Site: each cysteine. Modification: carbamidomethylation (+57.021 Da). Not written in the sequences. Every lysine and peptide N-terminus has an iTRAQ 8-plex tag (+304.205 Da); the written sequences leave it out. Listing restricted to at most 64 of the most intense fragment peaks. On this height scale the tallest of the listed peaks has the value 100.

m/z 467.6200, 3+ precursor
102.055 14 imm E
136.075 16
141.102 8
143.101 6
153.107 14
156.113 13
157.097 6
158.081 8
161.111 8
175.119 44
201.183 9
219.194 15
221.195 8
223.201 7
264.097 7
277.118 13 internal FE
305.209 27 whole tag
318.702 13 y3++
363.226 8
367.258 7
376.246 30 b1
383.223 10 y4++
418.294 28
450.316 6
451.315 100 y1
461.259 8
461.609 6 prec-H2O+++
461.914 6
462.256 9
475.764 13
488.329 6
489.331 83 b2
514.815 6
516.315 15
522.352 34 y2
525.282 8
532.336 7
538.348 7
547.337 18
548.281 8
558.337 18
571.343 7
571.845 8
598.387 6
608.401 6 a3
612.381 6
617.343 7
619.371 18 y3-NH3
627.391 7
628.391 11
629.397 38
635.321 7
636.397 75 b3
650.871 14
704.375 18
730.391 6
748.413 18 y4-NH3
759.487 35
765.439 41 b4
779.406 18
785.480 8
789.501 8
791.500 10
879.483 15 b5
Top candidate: ALFENAK - very strong
Elemental formula: C50[13C]14H105N15[15N]2O17
Intensity explained: 47%
Backbone bonds with an ion: 6 of 6
From protein: Uncharacterized protein (PHATRDRAFT_42730, B7FPC1)
Protein's organism: Phaeodactylum tricornutum
Observed mass: 1399.838 Da
Residues whose order the peaks leave open: none

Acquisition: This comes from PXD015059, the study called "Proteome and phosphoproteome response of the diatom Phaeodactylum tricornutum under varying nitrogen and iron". The sample is from Phaeodactylum tricornutum. Digestion enzyme: trypsin. The mass spectrometer was LTQ Orbitrap Velos.